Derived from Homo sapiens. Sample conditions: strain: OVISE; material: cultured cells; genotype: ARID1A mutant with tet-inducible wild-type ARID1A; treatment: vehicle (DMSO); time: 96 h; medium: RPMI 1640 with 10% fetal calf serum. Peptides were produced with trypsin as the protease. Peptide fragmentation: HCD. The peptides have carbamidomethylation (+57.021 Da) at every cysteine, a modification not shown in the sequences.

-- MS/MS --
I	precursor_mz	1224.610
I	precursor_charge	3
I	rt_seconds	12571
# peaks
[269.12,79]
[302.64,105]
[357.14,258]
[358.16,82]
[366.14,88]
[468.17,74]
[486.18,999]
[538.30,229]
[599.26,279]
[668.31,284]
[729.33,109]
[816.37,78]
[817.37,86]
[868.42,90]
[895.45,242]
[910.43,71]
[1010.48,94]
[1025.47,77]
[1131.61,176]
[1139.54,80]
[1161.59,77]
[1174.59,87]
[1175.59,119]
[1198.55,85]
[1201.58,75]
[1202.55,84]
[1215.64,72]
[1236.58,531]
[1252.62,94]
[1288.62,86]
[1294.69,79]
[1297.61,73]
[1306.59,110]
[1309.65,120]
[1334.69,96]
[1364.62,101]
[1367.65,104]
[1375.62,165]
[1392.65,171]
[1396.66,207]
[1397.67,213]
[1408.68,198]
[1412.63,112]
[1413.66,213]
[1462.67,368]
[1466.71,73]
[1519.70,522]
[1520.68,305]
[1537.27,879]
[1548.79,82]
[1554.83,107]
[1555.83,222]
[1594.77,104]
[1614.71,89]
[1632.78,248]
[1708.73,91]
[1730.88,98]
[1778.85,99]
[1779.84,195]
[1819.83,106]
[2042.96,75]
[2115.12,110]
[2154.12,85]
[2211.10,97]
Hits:
  (ac)-AQDEIPALSVSRPQTGLSFLGPEPEDLEDLYSR	high
Modifications: acetylation on the N-terminus | Formula: C161H251N41O57 | Calculated mass: 3670.8003 Da | Matched intensity: 47% | Bonds covered: 12 of 32 | Protein: 26S proteasome regulatory subunit 6B (PSMC4, P43686) | Protein positions: 11-43 | Taxon: Homo sapiens | Measured neutral mass: 3670.808 Da | Residues the ladder does not order: A1-D3, P6-S18, P22-E23, L27-D29, L30-R33
What each peak is: 538.30 (y4), 895.45 (y7), 1010.48 (y8), 1139.54 (y9), 1236.58 (y10), 1462.67 (y12), 1519.70 (y13), 1632.78 (y14), 1779.84 (y15), 1537.27 (y28 2+), 357.14 (b3), 486.18 (b4), 599.26 (b5), 468.17 (b4-H2O), 358.16 (int. DEI)